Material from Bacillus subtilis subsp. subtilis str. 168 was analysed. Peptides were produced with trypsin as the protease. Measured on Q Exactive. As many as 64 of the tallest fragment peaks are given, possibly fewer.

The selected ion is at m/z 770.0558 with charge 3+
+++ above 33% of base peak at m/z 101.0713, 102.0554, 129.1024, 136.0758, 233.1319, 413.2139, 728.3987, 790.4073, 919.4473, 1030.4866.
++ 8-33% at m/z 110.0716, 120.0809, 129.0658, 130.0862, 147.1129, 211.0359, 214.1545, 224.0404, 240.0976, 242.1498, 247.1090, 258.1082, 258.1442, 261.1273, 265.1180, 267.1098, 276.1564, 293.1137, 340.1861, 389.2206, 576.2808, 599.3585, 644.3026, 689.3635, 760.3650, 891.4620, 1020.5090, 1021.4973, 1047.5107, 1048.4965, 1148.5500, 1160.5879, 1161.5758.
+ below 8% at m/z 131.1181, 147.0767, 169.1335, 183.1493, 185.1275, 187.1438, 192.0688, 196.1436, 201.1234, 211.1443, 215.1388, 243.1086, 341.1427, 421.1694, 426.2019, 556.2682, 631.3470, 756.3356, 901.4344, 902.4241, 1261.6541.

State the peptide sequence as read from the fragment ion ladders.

Neutral mass 2307.146 Da (precursor m/z 770.0558, 3+).

y series | from C-terminus | start H2O + H+ (19.018):
y1 147.1129: +128.0951 = K
y2 276.1564: +129.0435 = E
y3 413.2139: +137.0575 = H
y4 576.2808: +163.0669 = Y
y5 689.3635: +113.0827 = L/I
y6 790.4073: +101.0438 = T
y7 919.4473: +129.0400 = E
y8 1047.5107: +128.0634 = Q
y9 1160.5879: +113.0772 = L/I
Taking the last y ion from MH+ leaves 1147.56 = an unread stretch

b-ion ladder, read starting at the N-terminus, from a single proton (1.007):
b2 261.1273: +260.1200 = perhaps L/I + M(+15.99), or P + Y (order unknown)
b3 389.2206: +128.0933 = K
b5 599.3585: +210.1379 = perhaps L/I + P (order unknown)
b6 728.3987: +129.0402 = E
b7 891.4620: +163.0633 = Y
b8 1020.5090: +129.0470 = E
b9 1148.5500: +128.0410 = Q
b10 1261.6541: +113.1041 = L/I

Result: <260.1200>K<210.1379>EYEQLQETLYHEK, incomplete where a mass is shown. I and L are not distinguished.

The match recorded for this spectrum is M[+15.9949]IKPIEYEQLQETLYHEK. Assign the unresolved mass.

Gap 260.1200 -> M[+15.9949]I (260.119)
Gap 210.1379 -> PI (210.137)
The whole peptide comes to 2307.146 Da, against 2307.146 measured.

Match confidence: firm, 99%
Fragment ions:
immonium Q 101.0713
immonium E 102.0554
immonium H 110.0716
y1-18 129.1024
y1-17 130.0862
immonium Y 136.0758
y1 147.1129
internal-PI-28 183.1493
internal-TL-28 187.1438
internal-PI 211.1443
internal-QL-28 214.1545
internal-TL 215.1388
a2 233.1319
internal-EQ-18 240.0976
internal-QL 242.1498
internal-EQ 258.1082
y2-18 258.1442
b2 261.1273
internal-EY-28 265.1180
internal-HE 267.1098
y2 276.1564
internal-EY 293.1137
internal-PIE 340.1861
b3 389.2206
y3 413.2139
internal-YEQ 421.1694
y4 576.2808
b5 599.3585
y5 689.3635
b6 728.3987
y6 790.4073
b7 891.4620
y7-18 901.4344
y7-17 902.4241
y7 919.4473
b8 1020.5090
y8-17 1030.4866
y8 1047.5107
b9 1148.5500
y9 1160.5879
b10 1261.6541